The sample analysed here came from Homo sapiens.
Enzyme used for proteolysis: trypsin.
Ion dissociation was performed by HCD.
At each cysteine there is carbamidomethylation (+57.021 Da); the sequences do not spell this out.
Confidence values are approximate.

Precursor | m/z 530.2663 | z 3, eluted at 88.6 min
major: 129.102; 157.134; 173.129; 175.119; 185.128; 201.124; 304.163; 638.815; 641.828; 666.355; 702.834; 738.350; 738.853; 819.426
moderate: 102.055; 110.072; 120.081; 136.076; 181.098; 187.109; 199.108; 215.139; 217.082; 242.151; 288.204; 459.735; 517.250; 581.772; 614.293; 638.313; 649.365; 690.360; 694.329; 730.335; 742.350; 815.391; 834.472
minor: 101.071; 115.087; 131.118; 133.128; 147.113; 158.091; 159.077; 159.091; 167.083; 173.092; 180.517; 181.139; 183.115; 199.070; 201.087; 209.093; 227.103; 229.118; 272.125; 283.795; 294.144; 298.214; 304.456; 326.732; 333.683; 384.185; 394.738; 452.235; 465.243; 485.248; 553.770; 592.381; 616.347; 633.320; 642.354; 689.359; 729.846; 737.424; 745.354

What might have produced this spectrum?
IAELEDRLESEER (99%)

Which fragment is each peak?
imm E at 102.055; a2 at 157.134; y1-NH3 at 158.091; y1 at 175.119; b2 at 185.128; y2 at 304.163; y7++ at 459.735; y8++ at 517.250; y9++ at 581.772; y10++ at 638.313; y10++ M+1 at 638.815; y11++ at 702.834; y12-NH3++ at 729.846; y12++ at 738.350; y12++ M+1 at 738.853